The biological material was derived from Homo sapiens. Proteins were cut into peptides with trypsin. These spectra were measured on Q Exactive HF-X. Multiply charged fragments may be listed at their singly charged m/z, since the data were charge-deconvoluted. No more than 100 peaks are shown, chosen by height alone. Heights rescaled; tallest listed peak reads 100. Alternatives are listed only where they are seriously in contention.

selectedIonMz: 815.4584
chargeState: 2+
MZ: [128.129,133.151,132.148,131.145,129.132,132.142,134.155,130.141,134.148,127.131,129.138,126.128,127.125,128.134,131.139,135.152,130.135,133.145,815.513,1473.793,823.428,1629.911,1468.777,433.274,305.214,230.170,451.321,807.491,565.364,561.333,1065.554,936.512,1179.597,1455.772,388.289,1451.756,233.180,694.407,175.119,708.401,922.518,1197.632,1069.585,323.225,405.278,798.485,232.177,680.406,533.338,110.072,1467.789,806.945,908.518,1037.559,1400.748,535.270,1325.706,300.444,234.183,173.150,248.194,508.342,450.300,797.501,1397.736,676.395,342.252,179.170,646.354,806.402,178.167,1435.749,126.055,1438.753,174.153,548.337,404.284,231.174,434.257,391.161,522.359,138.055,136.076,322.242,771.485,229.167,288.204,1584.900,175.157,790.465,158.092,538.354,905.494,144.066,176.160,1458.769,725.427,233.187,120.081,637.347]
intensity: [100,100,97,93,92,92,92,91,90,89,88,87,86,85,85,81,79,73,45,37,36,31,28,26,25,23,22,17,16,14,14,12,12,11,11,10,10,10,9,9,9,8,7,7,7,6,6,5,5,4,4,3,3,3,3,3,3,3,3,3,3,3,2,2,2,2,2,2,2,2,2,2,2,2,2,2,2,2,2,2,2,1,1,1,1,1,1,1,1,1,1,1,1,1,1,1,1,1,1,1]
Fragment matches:
reporter	128.13
reporter	133.15
reporter	132.15
reporter	131.15
reporter	129.13
reporter	132.14
reporter	134.16
reporter	130.14
reporter	134.15
reporter	127.13
reporter	129.14
reporter	126.13
reporter	127.13
reporter	128.13
reporter	131.14
reporter	135.15
reporter	130.14
reporter	133.15
b(4)	823.43
prec	1629.91
b(1)	433.27
intact tag	305.21
y(1)	451.32
y(4)	807.49
y(2)	565.36
b(2)	561.33
b(6)	1065.55
b(5)	936.51
b(7)	1179.60
y(3)	694.41
b(3)	708.40
y(5)	922.52
y(6)	1069.59
a(1)	405.28
a(3)	680.41
a(2)	533.34
prec-NH3++	806.95
a(5)	908.52
a(6)	1037.56
y(3)-H2O	676.40
b(4)-NH3	806.40
y(2)-NH3	548.34
internal QFD	391.16
y(4)-NH3	790.47
y(5)-NH3	905.49
imm F	120.08
Best hit: [TMTpro]-QQFDLENK[TMTpro] (prob. 99%)
Precursor mass error: +0.2 ppm
Intensity explained: 87%
Backbone bonds with an ion: 7 of 7
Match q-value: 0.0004
Protein match: Phosphoglucomutase-1 (PGM1, P36871)
Location: 173-180
Organism: Homo sapiens
Measured neutral mass: 1628.902 Da
Residues the ladder does not order: none